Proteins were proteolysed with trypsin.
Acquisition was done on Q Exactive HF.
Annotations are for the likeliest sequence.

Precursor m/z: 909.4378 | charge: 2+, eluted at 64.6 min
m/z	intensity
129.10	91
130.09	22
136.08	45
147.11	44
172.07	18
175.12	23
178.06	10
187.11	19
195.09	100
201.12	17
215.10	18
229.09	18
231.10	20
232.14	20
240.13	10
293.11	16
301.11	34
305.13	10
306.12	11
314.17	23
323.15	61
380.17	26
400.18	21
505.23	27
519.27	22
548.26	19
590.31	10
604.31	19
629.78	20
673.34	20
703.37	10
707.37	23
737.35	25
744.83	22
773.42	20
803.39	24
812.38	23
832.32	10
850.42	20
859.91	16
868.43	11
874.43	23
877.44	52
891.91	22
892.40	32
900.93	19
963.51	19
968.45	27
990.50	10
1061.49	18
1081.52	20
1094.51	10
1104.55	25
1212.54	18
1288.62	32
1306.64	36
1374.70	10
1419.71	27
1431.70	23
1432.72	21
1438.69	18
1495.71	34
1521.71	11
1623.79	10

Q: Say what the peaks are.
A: y1 (147.11), y5 (519.27), y6 (590.31), y7 (737.35), y8 (850.42), y9 (963.51), y13 (1438.69), y14 (1495.71), y15 (1623.79), y15 2+ (812.38), b2 (195.09), b3 (323.15), b4 (380.17), b9 (968.45), b10 (1081.52), y1-H2O (129.10), y1-NH3 (130.09), y13-CH4SO (1374.70), y15-H2O 2+ (803.39), b3-H2O (305.13), b3-NH3 (306.12), precursor-NH3 2+ (900.93)

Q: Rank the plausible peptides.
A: GHQGPC[Carbamidomethyl]AFLIM[Oxidation]ASGLDK
P(correct): 0.99

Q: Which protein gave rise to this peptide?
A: Cytosol aminopeptidase domain-containing protein (A0A7M7M2T3), residues 528 to 544 (not unique: other genes encoding it, 3).

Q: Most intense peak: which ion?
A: The peak at m/z 195.09 is b2: the first 2 residues (GH), charge 1+.